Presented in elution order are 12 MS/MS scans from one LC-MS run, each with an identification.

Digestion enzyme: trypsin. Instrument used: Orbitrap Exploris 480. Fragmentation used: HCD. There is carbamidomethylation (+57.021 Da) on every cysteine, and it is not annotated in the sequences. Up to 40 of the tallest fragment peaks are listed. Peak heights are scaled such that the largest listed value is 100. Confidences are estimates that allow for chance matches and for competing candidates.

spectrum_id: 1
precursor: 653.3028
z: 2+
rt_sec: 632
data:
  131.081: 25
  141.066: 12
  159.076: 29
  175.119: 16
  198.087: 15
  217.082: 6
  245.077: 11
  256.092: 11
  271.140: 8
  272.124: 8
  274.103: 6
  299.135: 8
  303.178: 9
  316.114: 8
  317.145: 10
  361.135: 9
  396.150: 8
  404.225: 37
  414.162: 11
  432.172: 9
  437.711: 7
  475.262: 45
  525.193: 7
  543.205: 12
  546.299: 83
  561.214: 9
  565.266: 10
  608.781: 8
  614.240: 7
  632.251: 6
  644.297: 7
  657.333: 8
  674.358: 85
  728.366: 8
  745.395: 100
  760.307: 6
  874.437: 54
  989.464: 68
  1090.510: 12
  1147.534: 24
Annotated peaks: 131.081 a2, 141.066 b2-H2O, 159.076 b2, 175.119 y1, 198.087 b3-H2O, 217.082 int. TD, 245.077 int. DE, 256.092 int. GTD-H2O, 271.140 int. AQA, 274.103 int. GTD, 299.135 b4-H2O, 303.178 y2, 316.114 int. DEA, 317.145 b4, 361.135 int. SGTD, 404.225 y3, 414.162 b5-H2O, 432.172 b5, 475.262 y4, 543.205 b6-H2O, 546.299 y5, 561.214 b6, 565.266 y11-H2O++, 608.781 y12-H2O++, 614.240 b7-H2O, 632.251 b7, 644.297 parent-H2O++, 657.333 y6-NH3, 674.358 y6, 728.366 y7-NH3, 745.395 y7, 760.307 b8, 874.437 y8, 989.464 y9, 1090.510 y10, 1147.534 y11
Peptide candidates:
1. ASGTDEAQAATQR (prob. 99%)
Modifications: none; Backbone bonds with an ion: 11 of 12

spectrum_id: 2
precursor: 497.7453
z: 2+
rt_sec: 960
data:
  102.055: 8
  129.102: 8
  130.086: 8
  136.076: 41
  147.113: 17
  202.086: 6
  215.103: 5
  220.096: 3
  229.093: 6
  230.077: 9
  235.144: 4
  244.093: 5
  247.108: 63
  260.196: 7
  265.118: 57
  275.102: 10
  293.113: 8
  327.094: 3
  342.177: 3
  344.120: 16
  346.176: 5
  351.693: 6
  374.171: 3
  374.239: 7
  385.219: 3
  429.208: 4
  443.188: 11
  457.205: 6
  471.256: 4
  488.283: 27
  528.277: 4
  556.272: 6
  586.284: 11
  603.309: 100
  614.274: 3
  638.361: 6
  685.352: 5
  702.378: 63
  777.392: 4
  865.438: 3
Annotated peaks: 102.055 a1, 129.102 y1-H2O, 130.086 y1-NH3, 136.076 immonium Y, 147.113 y1, 215.103 int. VD, 229.093 int. NN, 230.077 int. DN, 260.196 y2, 265.118 a2, 275.102 b2-H2O, 293.113 b2, 342.177 int. NNI, 344.120 int. DNN, 351.693 y6++, 374.171 b3-H2O, 374.239 y3, 443.188 int. VDNN, 457.205 int. DNNI, 471.256 y4-NH3, 488.283 y4, 586.284 y5-NH3, 603.309 y5, 685.352 y6-NH3, 702.378 y6, 865.438 y7
Peptide candidates:
1. EYVDNNIK (prob. 99%)
Modifications: none; Backbone bonds with an ion: 7 of 7

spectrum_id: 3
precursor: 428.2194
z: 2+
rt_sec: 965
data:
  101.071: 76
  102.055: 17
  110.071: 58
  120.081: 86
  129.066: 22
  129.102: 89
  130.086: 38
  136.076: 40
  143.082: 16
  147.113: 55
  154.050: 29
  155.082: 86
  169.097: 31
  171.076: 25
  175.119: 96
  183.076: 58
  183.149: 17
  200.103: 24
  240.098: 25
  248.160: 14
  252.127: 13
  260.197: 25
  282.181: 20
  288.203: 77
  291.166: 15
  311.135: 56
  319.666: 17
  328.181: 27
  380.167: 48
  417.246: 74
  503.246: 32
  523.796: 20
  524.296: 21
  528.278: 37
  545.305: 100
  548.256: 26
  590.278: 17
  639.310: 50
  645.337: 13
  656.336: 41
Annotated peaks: 101.071 immonium Q, 102.055 immonium E, 155.082 a2, 175.119 y1, 183.076 b2, 288.203 y2, 311.135 b3, 328.181 y5-H2O++, 417.246 y3, 528.278 y4-NH3, 545.305 y4, 656.336 y5-NH3
Peptide candidates:
1. [-17.0265]-QAQQELR (prob. 99%)
Modifications: cyclisation to pyroglutamate on the N-terminus; Backbone bonds with an ion: 5 of 6
Further peaks fit a co-eluting peptide: HNGAPAFSPDGSK [z=3] - 147.113 y1, 291.166 y3, 380.167 b4, 503.246 y5, 548.256 b6, 590.278 y6

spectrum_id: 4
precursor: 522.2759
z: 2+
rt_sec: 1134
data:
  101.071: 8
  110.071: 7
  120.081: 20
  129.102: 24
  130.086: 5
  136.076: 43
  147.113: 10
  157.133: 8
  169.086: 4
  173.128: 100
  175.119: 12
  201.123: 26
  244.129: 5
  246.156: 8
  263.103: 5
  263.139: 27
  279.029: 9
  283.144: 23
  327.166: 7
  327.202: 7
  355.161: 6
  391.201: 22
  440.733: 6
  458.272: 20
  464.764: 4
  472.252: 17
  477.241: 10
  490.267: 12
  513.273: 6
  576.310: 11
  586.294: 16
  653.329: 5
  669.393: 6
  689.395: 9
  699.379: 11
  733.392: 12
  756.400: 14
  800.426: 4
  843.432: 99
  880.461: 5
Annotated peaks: 173.128 a2, 175.119 y1, 201.123 b2, 244.129 int. VSG, 246.156 y2, 327.166 b4-H2O, 472.252 y4, 513.273 parent-H2O++, 586.294 y5, 699.379 y6, 756.400 y7, 843.432 y8
Peptide candidates:
1. TVSGLNPEAR (prob. 99%)
Modifications: none; Backbone bonds with an ion: 7 of 9
Further peaks fit a co-eluting peptide: YFDKVPM[+15.9949]K [z=2] - 147.113 y1, 391.201 y3, 490.267 y4, 653.329 b5, 733.392 y6, 880.461 y7

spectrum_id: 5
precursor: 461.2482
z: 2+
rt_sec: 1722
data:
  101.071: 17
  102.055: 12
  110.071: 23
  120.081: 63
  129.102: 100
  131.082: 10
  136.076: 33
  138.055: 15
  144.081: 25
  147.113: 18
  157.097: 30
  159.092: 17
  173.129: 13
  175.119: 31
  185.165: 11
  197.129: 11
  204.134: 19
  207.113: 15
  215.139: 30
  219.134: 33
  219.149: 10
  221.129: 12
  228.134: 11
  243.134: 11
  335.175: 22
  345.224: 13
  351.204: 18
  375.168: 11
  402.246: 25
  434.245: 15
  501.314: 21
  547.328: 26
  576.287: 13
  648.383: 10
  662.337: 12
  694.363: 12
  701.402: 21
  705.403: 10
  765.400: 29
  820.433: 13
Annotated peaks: 129.102 a2, 147.113 y1, 157.097 b2, 204.134 y2, 228.134 b3, 335.175 y3, 375.168 b4, 434.245 y4, 547.328 y5, 694.363 y6, 701.402 y7-CH4SO, 765.400 y7
Peptide candidates:
1. GVAM[+15.9949]IVMGK (prob. 99%)
Modifications: oxidation on M4; Backbone bonds with an ion: 7 of 8

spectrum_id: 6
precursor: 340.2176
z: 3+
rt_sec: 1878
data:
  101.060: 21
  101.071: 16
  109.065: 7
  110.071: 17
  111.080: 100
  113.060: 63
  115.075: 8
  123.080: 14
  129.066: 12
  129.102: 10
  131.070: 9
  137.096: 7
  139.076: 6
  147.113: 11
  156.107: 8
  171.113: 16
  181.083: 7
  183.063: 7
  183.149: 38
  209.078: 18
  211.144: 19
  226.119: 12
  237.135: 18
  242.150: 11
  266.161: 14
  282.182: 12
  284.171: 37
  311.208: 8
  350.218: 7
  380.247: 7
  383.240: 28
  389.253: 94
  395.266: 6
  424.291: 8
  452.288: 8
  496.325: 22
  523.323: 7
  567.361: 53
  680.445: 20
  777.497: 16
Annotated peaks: 101.071 int. GA-CO, 110.071 immonium H, 129.066 int. GA, 129.102 y1-H2O, 147.113 y1, 171.113 b2, 183.149 int. PL-CO, 211.144 int. PL, 226.119 int. GAP, 237.135 int. VH, 242.150 b3, 266.161 y2-H2O, 282.182 int. APL, 284.171 y2, 350.218 int. IVH, 383.240 y3, 389.253 y7++, 395.266 int. PLAI, 424.291 a5, 452.288 b5, 496.325 y4, 523.323 b6, 567.361 y5, 680.445 y6, 777.497 y7
Peptide candidates:
1. LGAPLAIVHK (prob. 99%)
Modifications: none; Backbone bonds with an ion: 8 of 9

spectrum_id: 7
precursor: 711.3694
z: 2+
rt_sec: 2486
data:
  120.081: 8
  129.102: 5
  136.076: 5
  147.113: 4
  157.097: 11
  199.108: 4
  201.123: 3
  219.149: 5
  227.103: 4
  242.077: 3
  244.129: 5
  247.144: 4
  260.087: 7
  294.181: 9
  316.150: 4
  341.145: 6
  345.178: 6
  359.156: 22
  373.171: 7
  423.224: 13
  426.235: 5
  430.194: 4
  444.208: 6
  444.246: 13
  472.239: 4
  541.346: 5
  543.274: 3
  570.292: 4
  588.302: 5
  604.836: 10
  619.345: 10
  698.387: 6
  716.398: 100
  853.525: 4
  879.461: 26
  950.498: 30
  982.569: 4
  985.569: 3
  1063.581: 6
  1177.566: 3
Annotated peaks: 120.081 immonium F, 129.102 a2, 136.076 immonium Y, 147.113 y1, 157.097 b2, 242.077 int. GSD-H2O, 244.129 b3, 260.087 int. GSD, 294.181 y2, 316.150 int. SDI, 341.145 b4-H2O, 359.156 b4, 373.171 int. GSDI, 423.224 y3, 444.246 a5, 472.239 b5, 543.274 b6, 570.292 int. PPVEF, 619.345 y5, 698.387 y6-H2O, 716.398 y6, 879.461 y7, 950.498 y8, 1063.581 y9
Peptide candidates:
1. VGSDIAYPPVEFK (prob. 99%)
Modifications: none; Backbone bonds with an ion: 10 of 12

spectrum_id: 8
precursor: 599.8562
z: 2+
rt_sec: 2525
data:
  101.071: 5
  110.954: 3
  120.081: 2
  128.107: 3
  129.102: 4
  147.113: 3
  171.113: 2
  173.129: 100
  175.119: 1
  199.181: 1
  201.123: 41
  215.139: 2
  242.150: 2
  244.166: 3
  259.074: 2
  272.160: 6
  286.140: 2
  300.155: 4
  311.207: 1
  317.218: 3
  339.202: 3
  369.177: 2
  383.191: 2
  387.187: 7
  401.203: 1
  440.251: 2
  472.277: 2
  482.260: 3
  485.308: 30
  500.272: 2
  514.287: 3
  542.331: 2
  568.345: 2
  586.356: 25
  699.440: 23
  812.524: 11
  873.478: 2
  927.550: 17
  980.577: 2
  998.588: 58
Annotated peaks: 129.102 y1-H2O, 147.113 y1, 171.113 int. VA, 173.129 a2, 201.123 b2, 215.139 int. IT, 242.150 int. AGL, 244.166 a3, 272.160 b3, 286.140 int. VAD, 300.155 int. ADL, 317.218 y3, 339.202 int. PAGL, 369.177 b4-H2O, 387.187 b4, 472.277 a5, 482.260 b5-H2O, 485.308 y5, 500.272 b5, 568.345 y6-H2O, 586.356 y6, 699.440 y7, 812.524 y8, 927.550 y9, 980.577 y10-H2O, 998.588 y10
Peptide candidates:
1. TVADLITPAGLK (prob. 99%)
Modifications: none; Backbone bonds with an ion: 8 of 11

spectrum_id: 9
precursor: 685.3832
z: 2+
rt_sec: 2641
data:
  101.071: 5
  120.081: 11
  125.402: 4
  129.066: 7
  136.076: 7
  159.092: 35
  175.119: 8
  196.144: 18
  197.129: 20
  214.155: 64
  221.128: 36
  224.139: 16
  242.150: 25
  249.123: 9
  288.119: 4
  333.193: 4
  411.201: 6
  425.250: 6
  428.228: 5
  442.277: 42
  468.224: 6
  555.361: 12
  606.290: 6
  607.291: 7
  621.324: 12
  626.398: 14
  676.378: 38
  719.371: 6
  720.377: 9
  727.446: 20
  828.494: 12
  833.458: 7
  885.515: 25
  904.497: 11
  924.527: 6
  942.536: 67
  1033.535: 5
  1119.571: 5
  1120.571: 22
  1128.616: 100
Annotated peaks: 101.071 a1, 159.092 immonium W, 175.119 y1, 214.155 a2, 224.139 b2-H2O, 242.150 b2, 411.201 b3-NH3, 425.250 y4-NH3, 428.228 b3, 442.277 y4, 468.224 b4-NH3, 555.361 y5, 626.398 y6, 676.378 parent-H2O++, 727.446 y7, 828.494 y8, 885.515 y9, 924.527 y10-H2O, 942.536 y10, 1128.616 y11
Peptide candidates:
1. QIWGGTTALPGLR (prob. 99%)
Modifications: none; Backbone bonds with an ion: 9 of 12

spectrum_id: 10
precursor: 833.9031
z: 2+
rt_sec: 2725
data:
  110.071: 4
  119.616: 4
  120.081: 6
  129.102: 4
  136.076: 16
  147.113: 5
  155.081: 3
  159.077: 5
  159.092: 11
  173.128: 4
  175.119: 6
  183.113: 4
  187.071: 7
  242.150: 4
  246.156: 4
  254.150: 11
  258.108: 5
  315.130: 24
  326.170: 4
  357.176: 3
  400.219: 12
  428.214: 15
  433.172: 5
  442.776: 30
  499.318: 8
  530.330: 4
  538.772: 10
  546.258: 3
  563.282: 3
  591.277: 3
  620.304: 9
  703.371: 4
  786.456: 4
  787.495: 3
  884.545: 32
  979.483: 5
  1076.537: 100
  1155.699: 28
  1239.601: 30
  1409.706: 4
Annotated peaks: 120.081 immonium F, 136.076 immonium Y, 159.077 a2, 175.119 y1, 187.071 b2, 242.150 int. AGL, 246.156 y2, 258.108 b3, 315.130 b4, 400.219 a5, 428.214 b5, 538.772 y9++, 563.282 a6, 591.277 b6, 620.304 y10++, 703.371 y6, 979.483 y8, 1076.537 y9, 1239.601 y10, 1409.706 y12
Peptide candidates:
1. DAAGLYPFENTLEAR (prob. 99%)
Modifications: none; Backbone bonds with an ion: 9 of 14

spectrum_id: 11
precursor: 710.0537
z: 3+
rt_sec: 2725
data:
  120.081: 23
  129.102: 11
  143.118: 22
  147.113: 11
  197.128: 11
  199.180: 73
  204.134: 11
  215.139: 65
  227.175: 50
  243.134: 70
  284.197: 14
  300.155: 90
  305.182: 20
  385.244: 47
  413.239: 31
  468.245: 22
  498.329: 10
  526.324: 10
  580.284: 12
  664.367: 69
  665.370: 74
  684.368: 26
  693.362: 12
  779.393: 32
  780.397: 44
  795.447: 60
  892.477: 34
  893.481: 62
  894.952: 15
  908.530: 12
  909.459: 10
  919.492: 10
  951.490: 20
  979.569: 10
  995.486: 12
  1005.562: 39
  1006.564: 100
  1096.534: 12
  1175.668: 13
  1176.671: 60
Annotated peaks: 129.102 y1-H2O, 147.113 y1, 199.180 a2, 227.175 b2, 894.952 y16++, 919.492 y17-CH4SO++, 951.490 y17++, 995.486 y8, 1096.534 y9
Peptide candidates:
1. LLISGNAHLITPYNVIM[+15.9949]DK (prob. 90%)
Modifications: oxidation on M17; Backbone bonds with an ion: 5 of 18
Further peaks fit a co-eluting peptide: LEGILLDPVYTGK [z=2] - 204.134 y2, 243.134 b2, 300.155 b3, 305.182 y3, 413.239 b4, 468.245 y4, 526.324 b5, 664.367 y6, 779.393 y7, 892.477 y8, 1005.562 y9, 1175.668 y11

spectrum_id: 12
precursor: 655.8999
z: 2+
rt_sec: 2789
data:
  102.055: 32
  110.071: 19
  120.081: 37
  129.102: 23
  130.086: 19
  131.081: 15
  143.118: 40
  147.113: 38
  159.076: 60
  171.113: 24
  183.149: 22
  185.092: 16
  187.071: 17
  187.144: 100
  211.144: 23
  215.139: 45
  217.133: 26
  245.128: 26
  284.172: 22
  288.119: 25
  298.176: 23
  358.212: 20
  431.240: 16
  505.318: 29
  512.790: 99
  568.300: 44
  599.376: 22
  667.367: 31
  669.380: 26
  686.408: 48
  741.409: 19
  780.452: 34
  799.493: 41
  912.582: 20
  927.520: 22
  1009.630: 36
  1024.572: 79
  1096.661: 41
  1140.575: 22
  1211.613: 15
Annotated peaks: 102.055 immonium E, 129.102 y1-H2O, 130.086 y1-NH3, 147.113 y1, 187.144 a2, 215.139 b2, 298.176 int. ISP, 505.318 y9++, 599.376 y5, 669.380 y6-NH3, 686.408 y6, 799.493 y7, 912.582 y8, 1009.630 y9, 1096.661 y10
Peptide candidates:
1. TISPLISPELLK (prob. 99%)
Modifications: none; Backbone bonds with an ion: 7 of 11